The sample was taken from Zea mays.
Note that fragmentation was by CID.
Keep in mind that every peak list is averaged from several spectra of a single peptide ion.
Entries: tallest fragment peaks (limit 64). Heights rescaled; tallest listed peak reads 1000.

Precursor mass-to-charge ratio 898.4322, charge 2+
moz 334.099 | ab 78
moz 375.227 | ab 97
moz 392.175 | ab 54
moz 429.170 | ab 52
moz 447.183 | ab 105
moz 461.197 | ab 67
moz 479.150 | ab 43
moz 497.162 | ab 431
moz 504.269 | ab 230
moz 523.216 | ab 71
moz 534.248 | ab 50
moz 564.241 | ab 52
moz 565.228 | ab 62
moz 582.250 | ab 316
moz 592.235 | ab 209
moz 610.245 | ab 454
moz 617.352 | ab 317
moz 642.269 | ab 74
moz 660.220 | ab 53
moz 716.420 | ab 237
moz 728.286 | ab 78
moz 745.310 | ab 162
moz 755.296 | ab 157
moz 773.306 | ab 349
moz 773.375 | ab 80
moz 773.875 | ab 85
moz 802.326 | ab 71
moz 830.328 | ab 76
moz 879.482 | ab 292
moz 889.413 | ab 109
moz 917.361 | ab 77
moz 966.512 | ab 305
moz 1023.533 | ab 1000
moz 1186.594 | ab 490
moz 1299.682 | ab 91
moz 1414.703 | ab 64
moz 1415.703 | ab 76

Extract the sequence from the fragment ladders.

From precursor m/z 898.4322 and charge 2+, the neutral mass comes to 1794.850 Da.

Series: y; read from: C-terminus; start: water plus a proton (19.018):
y(n) 375.227: +356.209 = an unassigned stretch
y(n) 504.269: +129.042 = E
y(n) 617.352: +113.083 = L/I
y(n) 716.420: +99.068 = V
y(n) 879.482: +163.062 = Y
y(n) 966.512: +87.030 = S
y(n) 1023.533: +57.021 = G
y(n) 1186.594: +163.061 = Y
y(n) 1299.682: +113.088 = L/I
y(n) 1414.703: +115.021 = D
Step from the last y ion to MH+: 381.15 = an unassigned stretch

The b ladder begins at 1.007 (a proton) and is read from the N-terminus:
b(n) 497.162: +496.155 = an unassigned stretch
b(n) 610.245: +113.083 = L/I
b(n) 773.306: +163.061 = Y
b(n) 830.328: +57.022 = G
b(n) 917.361: +87.033 = S

These singly charged ions give only part of the sequence: [381.15 Da]DLYGSYVLE[356.209 Da]. Any L could be I.

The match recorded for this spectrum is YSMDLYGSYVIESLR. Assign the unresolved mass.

381.15 = YSM (calculated 381.136)
356.209 = SLR (calculated 356.217)
The whole peptide comes to 1794.850 Da, against 1794.850 measured.

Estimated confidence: very strong
Assignments: 375.227 = y3 | 504.269 = y4 | 617.352 = y5 | 716.420 = y6 | 879.482 = y7 | 966.512 = y8 | 1023.533 = y9 | 1186.594 = y10 | 1299.682 = y11 | 1414.703 = y12 | 773.375 = y13^2+ | 497.162 = b4 | 610.245 = b5 | 773.306 = b6 | 830.328 = b7 | 917.361 = b8 | 479.150 = b4-H2O | 592.235 = b5-H2O | 755.296 = b6-H2O | 582.250 = a5 | 745.310 = a6 | 802.326 = a7 | 889.413 = p-H2O^2+ | 334.099 = int. SMD | 392.175 = int. DLY | 447.183 = int. SMDL | 523.216 = int. MDLY | 773.875 = y13^2+ M+1 | 1415.703 = y12 M+1